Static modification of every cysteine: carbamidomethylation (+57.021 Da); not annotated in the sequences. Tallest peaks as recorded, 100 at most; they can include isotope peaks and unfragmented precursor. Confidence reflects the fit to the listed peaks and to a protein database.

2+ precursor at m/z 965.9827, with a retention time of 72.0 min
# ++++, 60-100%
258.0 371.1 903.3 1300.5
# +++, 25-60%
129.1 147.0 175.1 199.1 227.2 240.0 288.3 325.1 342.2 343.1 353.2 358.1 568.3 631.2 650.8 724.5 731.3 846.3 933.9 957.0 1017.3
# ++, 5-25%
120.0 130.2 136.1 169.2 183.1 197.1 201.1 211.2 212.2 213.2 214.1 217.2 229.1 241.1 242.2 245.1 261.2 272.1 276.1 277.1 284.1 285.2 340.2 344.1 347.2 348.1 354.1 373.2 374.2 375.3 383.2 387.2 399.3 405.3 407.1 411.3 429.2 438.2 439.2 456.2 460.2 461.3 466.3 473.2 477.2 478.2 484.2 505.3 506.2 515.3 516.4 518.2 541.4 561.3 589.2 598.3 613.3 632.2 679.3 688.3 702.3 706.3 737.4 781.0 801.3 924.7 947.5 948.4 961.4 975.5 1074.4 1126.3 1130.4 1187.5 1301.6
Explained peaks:
mz,ion
175.1,y1+
288.3,y2+
561.3,y5+
903.3,y9+
1017.3,y10+
1130.4,y11+
1187.5,y12+
1300.5,y13+
650.8,y13++
227.2,b2+
358.1,b3+
429.2,b4+
631.2,b6+
801.3,b8+
702.3,y7-NH3+
340.2,b3-H2O+
411.3,b4-H2O+
613.3,b6-H2O+
199.1,a2+
957.0,p-H2O++
1301.6,y13+ iso1
Assignment: [Acetyl]-AIMASDLGLNPSSAGTDIR
P(correct): 85%
Mods: acetylation on the N-terminus | Formula: C80H135N23O30S | Theoretical neutral mass: 1929.9466 Da | Precursor error: +2.2 ppm | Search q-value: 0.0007 | Stretches of unproven order: A1-I2, S5-D6, P11-A14, G15-D17

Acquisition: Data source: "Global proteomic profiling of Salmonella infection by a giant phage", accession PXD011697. The sample was prepared from Salmonella phage SPN3US. Experimental condition: material: cells; medium: M9CA medium with glucose. The sample was digested using trypsin. The experiment used Orbitrap Fusion Lumos as its mass spectrometer. MS2 resolution: low (0.5 m/z tolerance).